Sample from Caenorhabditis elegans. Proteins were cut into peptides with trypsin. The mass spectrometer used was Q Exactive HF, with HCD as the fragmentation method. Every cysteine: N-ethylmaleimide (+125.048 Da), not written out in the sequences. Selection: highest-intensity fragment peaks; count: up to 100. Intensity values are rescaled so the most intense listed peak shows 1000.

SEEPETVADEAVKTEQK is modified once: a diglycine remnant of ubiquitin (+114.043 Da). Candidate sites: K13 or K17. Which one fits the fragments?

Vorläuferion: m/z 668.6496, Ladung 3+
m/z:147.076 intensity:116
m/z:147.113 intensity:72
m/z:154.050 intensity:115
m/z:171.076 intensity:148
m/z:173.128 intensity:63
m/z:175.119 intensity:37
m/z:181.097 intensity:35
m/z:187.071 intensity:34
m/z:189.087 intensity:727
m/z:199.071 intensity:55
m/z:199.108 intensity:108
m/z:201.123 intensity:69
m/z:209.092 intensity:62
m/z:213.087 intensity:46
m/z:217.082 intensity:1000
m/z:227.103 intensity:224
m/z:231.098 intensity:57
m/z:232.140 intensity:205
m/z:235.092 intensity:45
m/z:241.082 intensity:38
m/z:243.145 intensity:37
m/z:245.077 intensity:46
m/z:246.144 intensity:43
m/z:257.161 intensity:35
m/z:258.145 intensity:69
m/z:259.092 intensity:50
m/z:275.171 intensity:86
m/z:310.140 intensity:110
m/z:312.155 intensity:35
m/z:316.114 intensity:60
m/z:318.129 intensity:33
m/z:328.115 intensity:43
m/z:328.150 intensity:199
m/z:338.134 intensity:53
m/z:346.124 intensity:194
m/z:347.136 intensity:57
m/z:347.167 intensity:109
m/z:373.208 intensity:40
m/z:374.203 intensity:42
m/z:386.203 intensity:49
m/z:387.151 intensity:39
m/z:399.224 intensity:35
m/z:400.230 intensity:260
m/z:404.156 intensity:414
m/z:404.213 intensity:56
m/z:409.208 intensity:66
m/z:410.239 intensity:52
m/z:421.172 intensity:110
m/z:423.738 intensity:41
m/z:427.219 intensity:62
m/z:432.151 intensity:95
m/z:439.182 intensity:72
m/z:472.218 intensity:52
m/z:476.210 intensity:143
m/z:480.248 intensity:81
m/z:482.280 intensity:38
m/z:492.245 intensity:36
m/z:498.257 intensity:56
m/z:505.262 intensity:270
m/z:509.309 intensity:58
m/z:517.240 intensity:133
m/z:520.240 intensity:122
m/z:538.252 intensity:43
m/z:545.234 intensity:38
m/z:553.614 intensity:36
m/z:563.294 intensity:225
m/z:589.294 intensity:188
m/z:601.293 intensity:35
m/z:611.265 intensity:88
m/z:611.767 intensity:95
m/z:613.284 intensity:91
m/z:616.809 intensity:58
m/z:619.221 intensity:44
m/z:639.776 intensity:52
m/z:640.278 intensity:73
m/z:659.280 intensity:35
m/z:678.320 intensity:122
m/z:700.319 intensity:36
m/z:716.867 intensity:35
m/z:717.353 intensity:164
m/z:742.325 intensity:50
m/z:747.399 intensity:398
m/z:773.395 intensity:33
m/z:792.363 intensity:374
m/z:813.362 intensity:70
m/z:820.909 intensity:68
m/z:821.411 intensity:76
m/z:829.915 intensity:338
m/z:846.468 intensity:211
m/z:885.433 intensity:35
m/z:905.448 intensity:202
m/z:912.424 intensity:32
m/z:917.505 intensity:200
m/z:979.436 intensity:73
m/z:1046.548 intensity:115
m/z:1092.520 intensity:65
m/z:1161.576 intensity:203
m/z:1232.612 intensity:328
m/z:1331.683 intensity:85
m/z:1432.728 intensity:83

Result: site K13, SEEPETVADEAVK(+114.04)TEQK. It is K13, and not K17, that fits y1 at 147.113, y2 at 275.171 and y4 at 505.262.

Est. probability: 99%
Fragment matches: 147.113 is y1, 173.128 is TV-CO internal, 187.071 is AD internal, 189.087 is a2, 199.071 is b2-H2O, 199.108 is EP-CO internal, 201.123 is TV internal, 209.092 is EP-H2O internal, 213.087 is ET-H2O internal, 217.082 is b2, 227.103 is EP internal, 231.098 is ET internal, 241.082 is EE-H2O internal, 245.077 is DE internal, 257.161 is y2-H2O, 258.145 is y2-NH3, 259.092 is EE internal, 275.171 is y2, 310.140 is PET-H2O internal, 316.114 is ADE internal, 318.129 is a3, 328.115 is b3-H2O, 328.150 is PET internal, 346.124 is b3, 374.203 is y5²⁺, 386.203 is y3-H2O, 387.151 is ADEA internal, 404.213 is y3, 423.738 is y6²⁺, 427.219 is PETV internal, 498.257 is PETVA internal, 505.262 is y4, 553.614 is y14³⁺, 601.293 is K(+114.04)TEQ internal, 613.284 is PETVAD internal, 616.809 is y10²⁺, 716.867 is y12²⁺, 747.399 is y5, 792.363 is b14-NH3²⁺, 820.909 is y14-H2O²⁺, 821.411 is y14-H2O²⁺+i, 829.915 is y14²⁺, 846.468 is y6, 885.433 is y15-H2O²⁺, 917.505 is y7, 1046.548 is y8, 1161.576 is y9, 1232.612 is y10, 1331.683 is y11, 1432.728 is y12